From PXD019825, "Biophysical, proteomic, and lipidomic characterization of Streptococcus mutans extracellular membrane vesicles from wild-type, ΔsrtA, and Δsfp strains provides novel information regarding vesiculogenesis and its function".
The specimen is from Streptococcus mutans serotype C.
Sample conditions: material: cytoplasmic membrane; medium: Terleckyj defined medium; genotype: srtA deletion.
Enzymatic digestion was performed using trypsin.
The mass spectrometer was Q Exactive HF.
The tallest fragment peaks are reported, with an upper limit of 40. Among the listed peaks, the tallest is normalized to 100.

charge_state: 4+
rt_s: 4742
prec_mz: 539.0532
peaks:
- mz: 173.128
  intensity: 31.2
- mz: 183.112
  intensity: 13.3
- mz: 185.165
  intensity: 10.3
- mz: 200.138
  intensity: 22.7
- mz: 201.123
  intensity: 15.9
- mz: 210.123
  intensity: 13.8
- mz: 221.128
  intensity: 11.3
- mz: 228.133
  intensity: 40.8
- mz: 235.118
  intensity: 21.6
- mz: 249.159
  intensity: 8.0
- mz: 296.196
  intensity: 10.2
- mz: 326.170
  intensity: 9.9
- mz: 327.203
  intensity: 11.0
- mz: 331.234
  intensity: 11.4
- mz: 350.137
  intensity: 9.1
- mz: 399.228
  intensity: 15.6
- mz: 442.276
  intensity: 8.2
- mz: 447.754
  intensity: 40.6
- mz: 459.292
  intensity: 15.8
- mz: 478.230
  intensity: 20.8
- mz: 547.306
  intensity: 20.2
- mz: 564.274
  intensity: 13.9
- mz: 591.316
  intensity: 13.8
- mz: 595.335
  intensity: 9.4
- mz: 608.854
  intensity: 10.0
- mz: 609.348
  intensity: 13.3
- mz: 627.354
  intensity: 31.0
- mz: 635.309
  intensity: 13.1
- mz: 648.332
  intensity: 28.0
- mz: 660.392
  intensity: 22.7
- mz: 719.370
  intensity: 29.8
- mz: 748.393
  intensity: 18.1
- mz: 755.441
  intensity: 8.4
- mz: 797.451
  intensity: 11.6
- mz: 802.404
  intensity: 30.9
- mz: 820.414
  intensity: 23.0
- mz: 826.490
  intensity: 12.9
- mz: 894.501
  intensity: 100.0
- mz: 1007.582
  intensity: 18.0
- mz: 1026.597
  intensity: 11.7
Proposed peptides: {"KGEYLGATVQVIPHITDALK": 0.99}
Mods: none
Molecular formula: C98H161N25O29
Mass error: -2.6 ppm
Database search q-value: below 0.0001
Protein: CTP synthase (pyrG, Q8DWG1)
Organism: Streptococcus mutans
Annotation:
331.234  y3
547.306  y5
660.392  y6
797.451  y7
399.228  y7^2
894.501  y8
447.754  y8^2
1007.582  y9
478.230  b4
591.316  b5
648.332  b6
719.370  b7
820.414  b8
608.854  y11-H2O^2
609.348  y11-NH3^2
802.404  b8-H2O
173.128  internal TV-CO
183.112  internal TV-H2O
200.138  internal VQ-CO
201.123  internal TV
228.133  internal VQ
235.118  internal PH
327.203  internal VQV
564.274  internal PHITD
635.309  internal PHITDA